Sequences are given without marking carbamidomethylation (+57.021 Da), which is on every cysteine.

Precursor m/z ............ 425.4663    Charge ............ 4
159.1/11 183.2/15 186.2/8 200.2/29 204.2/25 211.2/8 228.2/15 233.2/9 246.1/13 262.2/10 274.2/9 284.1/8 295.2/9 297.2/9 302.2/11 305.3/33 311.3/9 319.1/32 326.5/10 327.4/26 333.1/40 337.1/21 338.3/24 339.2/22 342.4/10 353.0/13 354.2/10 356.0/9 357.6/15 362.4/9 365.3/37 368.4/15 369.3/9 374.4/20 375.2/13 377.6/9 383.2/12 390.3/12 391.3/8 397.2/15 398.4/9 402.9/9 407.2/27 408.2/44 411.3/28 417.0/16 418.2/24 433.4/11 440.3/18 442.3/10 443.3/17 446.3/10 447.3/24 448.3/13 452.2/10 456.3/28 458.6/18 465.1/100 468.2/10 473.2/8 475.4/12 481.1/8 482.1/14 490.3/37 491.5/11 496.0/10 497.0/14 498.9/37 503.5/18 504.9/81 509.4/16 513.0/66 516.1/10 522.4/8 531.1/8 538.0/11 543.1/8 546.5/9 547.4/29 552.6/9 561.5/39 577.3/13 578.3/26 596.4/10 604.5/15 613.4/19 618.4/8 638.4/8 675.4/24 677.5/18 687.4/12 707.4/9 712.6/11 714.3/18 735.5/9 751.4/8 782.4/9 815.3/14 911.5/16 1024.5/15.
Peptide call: CLHGKWELPLCTGK [0.99]
Theoretical neutral mass: 1697.8382 Da | Backbone bonds with an ion: 10 of 13 | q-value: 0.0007 | Source protein: Complement factor H isoform X1 (CFH, A0ABM5G969) | Location: 742-755 | Taxon: Pogona vitticeps | Neutral mass: 1697.836 Da | Order taken from the database: C1-L2, H3-G4, G13-K14
Peak identities: 204.2 y2; 305.3 y3; 465.1 y4; 578.3 y5; 675.4 y6; 274.2 b2; 468.2 b4; 596.4 b5; 782.4 b6; 911.5 b7; 456.3 b7^2; 1024.5 b8; 513.0 b8^2; 561.5 b9^2; 543.1 y9-H2O^2; 246.1 a2; 159.1 W immonium

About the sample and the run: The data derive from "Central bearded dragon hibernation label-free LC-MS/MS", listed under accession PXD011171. The biological source of the sample is Pogona vitticeps. The proteins were cleaved with trypsin. The instrument used was Orbitrap Fusion Lumos. Fragment m/z values are accurate only to about 0.5.